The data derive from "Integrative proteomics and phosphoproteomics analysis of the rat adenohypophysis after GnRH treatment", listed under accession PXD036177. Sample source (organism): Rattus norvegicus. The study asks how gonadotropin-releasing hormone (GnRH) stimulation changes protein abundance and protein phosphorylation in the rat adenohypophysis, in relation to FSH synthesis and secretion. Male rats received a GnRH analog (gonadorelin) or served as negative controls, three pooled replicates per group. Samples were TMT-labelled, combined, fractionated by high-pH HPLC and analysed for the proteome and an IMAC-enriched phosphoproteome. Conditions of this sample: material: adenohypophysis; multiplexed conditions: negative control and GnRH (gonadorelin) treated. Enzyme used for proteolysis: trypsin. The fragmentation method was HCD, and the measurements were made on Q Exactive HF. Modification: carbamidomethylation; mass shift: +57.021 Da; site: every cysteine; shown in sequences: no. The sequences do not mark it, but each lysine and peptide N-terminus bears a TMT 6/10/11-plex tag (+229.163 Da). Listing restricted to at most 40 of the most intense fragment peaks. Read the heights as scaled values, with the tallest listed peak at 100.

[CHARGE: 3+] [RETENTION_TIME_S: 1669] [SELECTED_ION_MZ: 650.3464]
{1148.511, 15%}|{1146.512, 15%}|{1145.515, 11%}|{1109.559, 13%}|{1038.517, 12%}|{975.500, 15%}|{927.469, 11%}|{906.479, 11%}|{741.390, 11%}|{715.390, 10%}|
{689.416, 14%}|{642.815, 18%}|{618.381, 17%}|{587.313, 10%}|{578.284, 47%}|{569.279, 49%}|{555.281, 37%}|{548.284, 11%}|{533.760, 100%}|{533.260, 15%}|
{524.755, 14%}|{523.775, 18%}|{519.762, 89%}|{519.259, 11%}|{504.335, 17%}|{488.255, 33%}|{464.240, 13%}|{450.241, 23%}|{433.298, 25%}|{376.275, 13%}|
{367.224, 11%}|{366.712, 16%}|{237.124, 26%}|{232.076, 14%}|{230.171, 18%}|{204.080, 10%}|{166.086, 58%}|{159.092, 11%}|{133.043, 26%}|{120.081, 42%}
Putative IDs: {"HYGPGWVSM[+15.9949]ANAGK": 0.99}
Mods: oxidation on M9
Calculated mass: 1948.0031 Da
Intensity explained: 18%
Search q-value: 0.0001
Organism: Rattus norvegicus
Neutral mass: 1948.017 Da
Marked peaks: imm(W) (159.09); whole tag (230.17); y1 (376.28); y2 (433.30); b6^2 (464.24); y3 (504.34); b8-H2O^2 (548.28); b3 (587.31); y4 (618.38); y5 (689.42); b5 (741.39); b6 (927.47)